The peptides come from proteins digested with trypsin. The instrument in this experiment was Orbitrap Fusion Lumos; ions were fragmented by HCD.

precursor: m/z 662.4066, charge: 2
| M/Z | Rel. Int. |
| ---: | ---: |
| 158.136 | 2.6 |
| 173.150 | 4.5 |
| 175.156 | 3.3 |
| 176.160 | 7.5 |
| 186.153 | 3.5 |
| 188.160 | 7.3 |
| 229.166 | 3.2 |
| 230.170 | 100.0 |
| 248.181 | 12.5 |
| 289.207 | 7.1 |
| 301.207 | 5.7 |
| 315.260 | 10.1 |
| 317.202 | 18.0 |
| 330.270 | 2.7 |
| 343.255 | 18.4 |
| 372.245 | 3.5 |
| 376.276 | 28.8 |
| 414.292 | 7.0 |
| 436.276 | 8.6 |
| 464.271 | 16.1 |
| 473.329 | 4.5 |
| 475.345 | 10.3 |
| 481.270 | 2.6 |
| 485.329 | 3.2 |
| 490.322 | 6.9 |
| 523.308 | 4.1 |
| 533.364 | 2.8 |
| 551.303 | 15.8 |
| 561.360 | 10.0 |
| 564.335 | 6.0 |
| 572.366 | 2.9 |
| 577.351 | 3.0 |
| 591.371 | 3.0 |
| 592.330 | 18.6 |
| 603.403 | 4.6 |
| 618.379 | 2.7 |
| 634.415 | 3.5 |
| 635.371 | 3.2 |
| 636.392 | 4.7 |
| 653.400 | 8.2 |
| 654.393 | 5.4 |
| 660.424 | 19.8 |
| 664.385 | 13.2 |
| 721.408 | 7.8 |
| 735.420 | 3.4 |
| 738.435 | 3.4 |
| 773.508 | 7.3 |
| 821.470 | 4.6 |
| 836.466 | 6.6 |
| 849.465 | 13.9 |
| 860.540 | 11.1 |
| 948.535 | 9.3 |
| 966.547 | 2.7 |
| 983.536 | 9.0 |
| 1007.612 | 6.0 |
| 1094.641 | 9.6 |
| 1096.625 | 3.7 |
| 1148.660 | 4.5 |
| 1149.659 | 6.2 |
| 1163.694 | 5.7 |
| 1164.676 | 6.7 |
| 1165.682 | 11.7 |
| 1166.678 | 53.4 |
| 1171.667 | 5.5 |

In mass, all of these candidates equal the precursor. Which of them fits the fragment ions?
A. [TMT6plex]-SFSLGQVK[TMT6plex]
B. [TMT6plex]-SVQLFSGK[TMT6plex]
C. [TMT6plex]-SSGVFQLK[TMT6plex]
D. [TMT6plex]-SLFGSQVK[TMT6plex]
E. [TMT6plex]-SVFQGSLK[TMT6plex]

The answer is A, [TMT6plex]-SFSLGQVK[TMT6plex].

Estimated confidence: 99%
Assigned peaks: 230.170 (whole tag), 376.276 (y1+), 660.424 (y4+), 317.202 (b1+), 464.271 (b2+), 551.303 (b3+), 849.465 (b6+), 664.385 (b4+), 860.540 (y6+), 475.345 (y2+), 948.535 (b7+), 436.276 (a2+), 653.400 (p-H2O++), 721.408 (b5+), 773.508 (y5+), 289.207 (a1+), 1007.612 (y7+), 636.392 (a4+), 821.470 (a6+), 603.403 (y3+), 523.308 (a3+)